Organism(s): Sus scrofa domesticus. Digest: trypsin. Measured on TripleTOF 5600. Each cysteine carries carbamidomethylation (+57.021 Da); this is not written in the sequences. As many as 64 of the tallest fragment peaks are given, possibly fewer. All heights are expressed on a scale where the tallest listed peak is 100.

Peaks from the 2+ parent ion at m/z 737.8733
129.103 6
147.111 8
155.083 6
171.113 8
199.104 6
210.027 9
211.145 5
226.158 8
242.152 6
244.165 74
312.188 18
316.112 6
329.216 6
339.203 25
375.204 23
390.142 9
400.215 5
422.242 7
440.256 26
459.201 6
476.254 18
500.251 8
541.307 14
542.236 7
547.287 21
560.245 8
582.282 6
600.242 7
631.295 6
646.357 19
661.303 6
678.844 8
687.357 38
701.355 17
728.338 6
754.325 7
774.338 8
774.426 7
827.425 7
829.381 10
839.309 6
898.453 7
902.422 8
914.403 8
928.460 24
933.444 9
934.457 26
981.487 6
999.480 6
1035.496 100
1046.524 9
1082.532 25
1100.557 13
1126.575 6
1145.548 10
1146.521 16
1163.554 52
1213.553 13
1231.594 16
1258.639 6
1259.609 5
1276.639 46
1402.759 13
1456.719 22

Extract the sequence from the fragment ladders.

For the precursor at m/z 737.8733 in charge state 2+, the neutral mass is 1473.732 Da.

From a start of water plus a proton (19.018), the y ions read from the C-terminal end:
y1 147.111: +128.093 = K
y2 244.165: +97.054 = P
y3 375.204: +131.039 = M
y4 476.254: +101.050 = T
y5 547.287: +71.033 = A
y6 646.357: +99.070 = V
y7 774.426: +128.069 = Q
y8 934.457: +160.031 = C(+57.02)
y9 1035.496: +101.039 = T
y10 1163.554: +128.058 = Q
y11 1276.639: +113.085 = L/I
Last y ion to whole peptide (MH+): 198.10 = tentatively P + T, order unknown

b ladder, starting at 1.007 for a proton, read from the N-terminus:
b2 199.104: +198.097 = tentatively P + T, order unknown
b3 312.188: +113.084 = L/I
b4 440.256: +128.068 = Q
b5 541.307: +101.051 = T
b7 829.381: +288.074 = tentatively C(+57.02) + Q, order unknown
b8 928.460: +99.079 = V
b9 999.480: +71.020 = A

Putting the steps together: (198.097 Da)LQTCQVATMPK. This is not a full sequence. Leu and Ile weigh the same, so both are written L.

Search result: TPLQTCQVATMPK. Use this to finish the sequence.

198.097 Da is TP, whose residues add up to 198.100.
The whole peptide comes to 1473.732 Da, against 1473.732 measured.

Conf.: 0.99
Assigned peaks: 147.111 (y1); 244.165 (y2); 375.204 (y3); 476.254 (y4); 547.287 (y5); 646.357 (y6); 774.426 (y7); 934.457 (y8); 1035.496 (y9); 1163.554 (y10); 582.282 (y10++); 1276.639 (y11); 687.357 (y12++); 199.104 (b2); 312.188 (b3); 440.256 (b4); 541.307 (b5); 829.381 (b7); 928.460 (b8); 999.480 (b9); 1100.557 (b10); 1231.594 (b11); 129.103 (y1-H2O); 1145.548 (y10-H2O); 1146.521 (y10-NH3); 1258.639 (y11-H2O); 1259.609 (y11-NH3); 678.844 (y12-NH3++); 422.242 (b4-H2O); 981.487 (b9-H2O); 1082.532 (b10-H2O); 1213.553 (b11-H2O); 171.113 (a2); 211.145 (internal PL); 339.203 (internal PLQ); 390.142 (internal QTC); 459.201 (internal CQVA); 728.338 (internal PLQTCQ)